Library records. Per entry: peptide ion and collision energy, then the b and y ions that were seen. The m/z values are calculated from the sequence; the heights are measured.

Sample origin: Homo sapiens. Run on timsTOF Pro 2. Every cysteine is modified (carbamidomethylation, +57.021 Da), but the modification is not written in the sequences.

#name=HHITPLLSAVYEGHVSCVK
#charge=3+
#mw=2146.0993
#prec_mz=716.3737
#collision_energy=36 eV
275.125;473 = b2
365.189;424 = y6 2+
388.209;234 = b3
406.742;556 = b7 2+
450.259;619 = b8 2+
489.257;263 = b4
493.244;687 = y4
539.753;999 = y9 2+
589.287;458 = y10 2+
592.312;487 = y5
668.322;492 = y12 2+
681.364;507 = b12 2+
699.394;356 = b6
724.864;302 = y13 2+
729.371;180 = y6
778.404;526 = b14 2+
786.393;283 = y7
812.478;570 = b7
829.932;624 = y15 2+
871.455;940 = b16 2+
880.456;536 = y16 2+
915.435;385 = y8
951.470;492 = b17 2+
970.547;273 = b9
1001.004;487 = b18 2+
1069.615;458 = b10
1078.499;609 = y9
1177.567;327 = y10
1232.679;288 = b11
1248.604;166 = y11
1335.636;327 = y12
1448.720;453 = y13
1658.857;180 = y15

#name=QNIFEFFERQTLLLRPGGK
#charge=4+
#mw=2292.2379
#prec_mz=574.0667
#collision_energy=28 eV
503.261;999 = b4
627.394;468 = y6
740.478;260 = y7
757.944;468 = y13 2+
779.372;364 = b6
831.478;624 = y14 2+
853.562;411 = y8
895.999;203 = y15 2+
969.533;697 = y16 2+

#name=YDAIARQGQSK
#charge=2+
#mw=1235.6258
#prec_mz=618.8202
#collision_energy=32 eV
350.135;739 = b3
362.203;577 = y3
419.225;999 = y4
534.256;495 = b5
774.422;374 = y7
875.437;658 = b8
887.506;503 = y8
958.543;268 = y9
1003.496;406 = b9
1090.528;406 = b10

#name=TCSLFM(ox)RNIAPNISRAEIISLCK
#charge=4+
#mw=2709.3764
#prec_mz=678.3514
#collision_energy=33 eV
307.143;777 = y2
420.228;967 = y3
507.260;729 = y4
513.728;928 = b8 2+
609.270;571 = b5
620.344;611 = y5
645.366;404 = y11 2+
702.387;674 = y12 2+
750.914;999 = y13 2+
842.974;198 = y15 2+
862.470;571 = y7
1026.450;79 = b8
1139.534;484 = b9

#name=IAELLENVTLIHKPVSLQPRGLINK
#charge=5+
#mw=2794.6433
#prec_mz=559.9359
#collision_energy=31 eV
261.156;978 = y2
314.171;642 = b3
399.253;521 = y7 2+
427.255;792 = b4
563.341;542 = y10 2+
612.875;985 = y11 2+
661.401;999 = y12 2+
725.449;678 = y13 2+
737.935;671 = b13 2+
793.978;906 = y14 2+
797.499;678 = y7
850.520;614 = y15 2+
1038.642;642 = y9
1048.609;685 = b19 2+
1209.709;635 = b11
1224.742;464 = y11
1321.795;350 = y12

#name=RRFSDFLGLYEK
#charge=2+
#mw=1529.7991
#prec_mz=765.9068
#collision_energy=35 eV
439.219;744 = y3
460.278;386 = b3
547.310;584 = b4
552.303;999 = y4
662.337;688 = b5
869.477;933 = y7
922.489;990 = b7
979.511;547 = b8
984.504;980 = y8

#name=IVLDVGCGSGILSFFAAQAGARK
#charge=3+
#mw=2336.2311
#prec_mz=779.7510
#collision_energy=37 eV
326.244;320 = b3
441.271;266 = b4
460.259;599 = y9 2+
502.310;515 = y5
540.339;395 = b5
630.368;382 = y6
633.851;404 = y12 2+
690.393;377 = y13 2+
701.405;621 = y7
762.420;497 = y15 2+
772.442;488 = y8
790.931;395 = y16 2+
870.946;693 = y17 2+
899.457;999 = y18 2+
901.445;733 = b9
919.511;546 = y9
948.991;453 = y19 2+
1006.505;608 = y20 2+
1063.047;302 = y21 2+
1071.550;315 = b11
1153.611;253 = y11
1266.695;231 = y12
1418.735;102 = b14

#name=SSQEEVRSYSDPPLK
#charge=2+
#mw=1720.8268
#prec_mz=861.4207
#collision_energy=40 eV
260.197;85 = y2
357.250;188 = y3
454.302;999 = y4
561.215;124 = b5
569.329;68 = y5
656.361;47 = y6
819.425;59 = y7
903.417;37 = b8
906.457;32 = y8
1062.558;47 = y9
1153.512;40 = b10
1161.626;18 = y10
1268.539;489 = b11
1290.669;37 = y11
1365.592;59 = b12
1575.729;32 = b14

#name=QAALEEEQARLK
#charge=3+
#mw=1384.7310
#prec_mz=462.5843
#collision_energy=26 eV
487.335;999 = y4
501.764;984 = y8 2+
558.306;961 = y9 2+
593.825;984 = y10 2+
615.394;368 = y5
642.309;458 = b6
744.436;631 = y6
873.479;984 = y7
1002.521;639 = y8

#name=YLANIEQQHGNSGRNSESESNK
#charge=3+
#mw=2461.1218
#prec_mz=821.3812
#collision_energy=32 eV
277.155;658 = b2
462.235;619 = b4
683.303;777 = y13 2+
815.862;571 = y15 2+
879.891;642 = y16 2+
944.412;999 = y17 2+
1000.954;809 = y18 2+
1057.976;531 = y19 2+
1057.978;896 = b19 2+
1093.495;824 = y20 2+
1097.537;444 = b9

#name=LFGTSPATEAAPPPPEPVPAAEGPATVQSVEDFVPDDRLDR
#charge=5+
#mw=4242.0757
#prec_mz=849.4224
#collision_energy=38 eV
261.160;999 = b2
738.360;209 = y12 2+
775.398;404 = b8
789.385;404 = y6
886.438;338 = y7
945.963;72 = y16 2+
975.478;296 = b10
981.482;643 = y17 2+
1030.008;66 = y18 2+
1058.519;526 = y19 2+
1132.575;215 = y9
1143.568;550 = b12
1158.559;197 = y21 2+
1242.604;57 = y23 2+
1292.138;257 = y24 2+
1453.712;111 = y27 2+
1502.238;27 = y28 2+

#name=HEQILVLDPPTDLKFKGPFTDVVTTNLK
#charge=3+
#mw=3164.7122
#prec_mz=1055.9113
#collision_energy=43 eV
267.109;836 = b2
374.240;814 = y3
395.167;607 = b3
508.251;474 = b4
621.336;644 = b5
675.404;274 = y6
710.396;836 = y13 2+
720.404;333 = b6
833.488;747 = b7
873.975;599 = b15 2+
904.519;733 = y16 2+
938.022;770 = b16 2+
948.515;414 = b8
966.533;607 = b17 2+
1109.609;637 = y20 2+
1139.118;784 = b20 2+
1167.123;999 = y21 2+
1223.665;503 = y22 2+
1234.668;637 = y11
1243.668;784 = b11
1246.165;659 = b22 2+
1273.199;644 = y23 2+
1291.689;584 = y12
1329.741;659 = y24 2+
1358.695;584 = b12
1566.853;363 = y14